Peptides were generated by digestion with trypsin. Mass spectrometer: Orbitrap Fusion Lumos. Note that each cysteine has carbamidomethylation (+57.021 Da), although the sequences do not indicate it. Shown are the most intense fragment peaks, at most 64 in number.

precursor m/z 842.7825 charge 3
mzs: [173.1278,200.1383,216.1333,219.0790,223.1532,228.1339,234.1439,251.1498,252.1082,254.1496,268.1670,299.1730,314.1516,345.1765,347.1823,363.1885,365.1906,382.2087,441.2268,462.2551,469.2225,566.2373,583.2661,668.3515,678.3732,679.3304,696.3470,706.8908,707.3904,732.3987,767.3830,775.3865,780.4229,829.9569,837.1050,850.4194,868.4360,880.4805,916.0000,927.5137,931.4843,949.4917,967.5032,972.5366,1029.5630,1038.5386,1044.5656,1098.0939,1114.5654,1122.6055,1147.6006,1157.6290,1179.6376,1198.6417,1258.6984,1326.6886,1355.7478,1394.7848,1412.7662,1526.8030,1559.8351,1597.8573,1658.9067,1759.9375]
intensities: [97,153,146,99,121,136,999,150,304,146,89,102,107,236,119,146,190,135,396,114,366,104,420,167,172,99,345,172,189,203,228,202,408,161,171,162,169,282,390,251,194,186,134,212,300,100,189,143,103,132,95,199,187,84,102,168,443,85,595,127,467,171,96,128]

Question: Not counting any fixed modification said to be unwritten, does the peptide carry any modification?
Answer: No, none to report.

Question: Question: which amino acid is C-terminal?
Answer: Lysine, K.

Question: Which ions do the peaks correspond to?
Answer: {"200.1383": "NL-CO internal", "216.1333": "y2-H2O", "219.0790": "b2", "223.1532": "LH-CO internal", "228.1339": "NL internal", "234.1439": "y2", "251.1498": "LH internal", "252.1082": "HN internal", "299.1730": "NLA internal", "314.1516": "b3-H2O", "345.1765": "y3-H2O", "363.1885": "y3", "365.1906": "LHN internal", "441.2268": "a4", "462.2551": "y4", "469.2225": "b4", "566.2373": "b5-NH3", "583.2661": "b5", "668.3515": "a6", "678.3732": "y12^2+", "679.3304": "b6-NH3", "696.3470": "b6", "706.8908": "y13^2+", "707.3904": "y13^2+ M+1", "732.3987": "y20^3+", "767.3830": "b7", "775.3865": "y7", "780.4229": "y14^2+", "829.9569": "y15^2+", "837.1050": "parent-NH3^3+", "850.4194": "b8-H2O", "868.4360": "b8", "880.4805": "y16^2+", "916.0000": "y17^2+", "931.4843": "y8", "949.4917": "b9-H2O", "967.5032": "b9", "972.5366": "y18^2+", "1029.5630": "y19^2+", "1044.5656": "y9", "1098.0939": "y20^2+", "1114.5654": "b10", "1258.6984": "y11", "1355.7478": "y12", "1412.7662": "y13", "1559.8351": "y14", "1658.9067": "y15", "1759.9375": "y16"}

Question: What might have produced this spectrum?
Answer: {"MSLHNLATVFGPTLLRPSEVESK": 0.99}